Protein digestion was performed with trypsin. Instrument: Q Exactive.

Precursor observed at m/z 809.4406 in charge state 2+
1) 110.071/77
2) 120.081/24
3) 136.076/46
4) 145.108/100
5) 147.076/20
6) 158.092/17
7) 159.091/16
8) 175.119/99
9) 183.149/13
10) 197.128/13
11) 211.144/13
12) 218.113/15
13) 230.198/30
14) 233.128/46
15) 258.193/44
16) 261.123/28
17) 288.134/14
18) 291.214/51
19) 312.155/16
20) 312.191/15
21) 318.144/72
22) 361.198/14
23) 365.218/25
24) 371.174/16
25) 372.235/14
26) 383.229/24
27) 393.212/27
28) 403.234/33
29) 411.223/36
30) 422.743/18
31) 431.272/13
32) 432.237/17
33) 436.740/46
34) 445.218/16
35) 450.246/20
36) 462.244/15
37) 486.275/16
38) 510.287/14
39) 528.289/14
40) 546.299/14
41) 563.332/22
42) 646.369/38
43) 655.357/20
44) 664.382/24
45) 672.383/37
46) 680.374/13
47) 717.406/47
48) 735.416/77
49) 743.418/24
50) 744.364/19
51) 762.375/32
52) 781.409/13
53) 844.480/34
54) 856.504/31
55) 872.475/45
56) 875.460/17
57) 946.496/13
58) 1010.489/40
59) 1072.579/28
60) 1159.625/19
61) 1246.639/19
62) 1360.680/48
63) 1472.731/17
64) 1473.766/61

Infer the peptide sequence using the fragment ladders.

Charge 2+ and m/z 809.4406 put the neutral mass of the precursor at 1616.867 Da.

The y ladder begins at 19.018 (water plus a proton) and is read from the C-terminus:
y1 175.119: +156.101 = R
y2 361.198: +186.079 = W
y3 462.244: +101.046 = T
y5 672.383: +210.139 = a gap, perhaps L/I + P
y6 743.418: +71.035 = A
y7 856.504: +113.086 = L/I
y9 1072.579: +216.075 = a gap, perhaps D + T, or E + S
y11 1246.639: +174.060 = a mass that would fit S + S
y12 1360.680: +114.041 = N
Going from the last y ion to the whole peptide (MH+): 257.19 = L/I with the terminal +144.10

b series, read from the N-terminus, starting from a proton (1.007):
b1 258.193: +257.186 = L/I with the terminal +144.10
b2 372.235: +114.042 = N
b4 546.299: +174.064 = a mass that would fit S + S
b6 762.375: +216.076 = a gap, perhaps D + T, or E + S
b7 875.460: +113.085 = L/I
b8 946.496: +71.036 = A

Partial sequence: [+144.1021]-LN<gap 174.064><gap 216.076>LA<gap 210.139>TWR. L stands for leucine or isoleucine, which have the same mass.

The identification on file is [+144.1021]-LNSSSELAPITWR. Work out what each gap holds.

174.064: SS, 174.064 by calculation
216.076: SE, 216.075 by calculation
210.139: PI, 210.137 by calculation
The peptide's calculated mass is 1616.864 Da.

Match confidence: 0.99
Fragment annotation:
ion	m/z
y1+	175.119
y2+	361.198
y3+	462.244
y5+	672.383
y6+	743.418
y7+	856.504
y9+	1072.579
y11+	1246.639
y12+	1360.680
b1+	258.193
b2+	372.235
b4+	546.299
b6+	762.375
b7+	875.460
b8+	946.496
y1-NH3+	158.092
y3-NH3+	445.218
y5-NH3+	655.357
b4-H2O+	528.289
b6-H2O+	744.364
a1+	230.198
a3+	431.272
internal-PIT	312.191
internal-APIT	383.229
internal-ELAP	411.223
imm. W	159.091
cleaved tag	145.108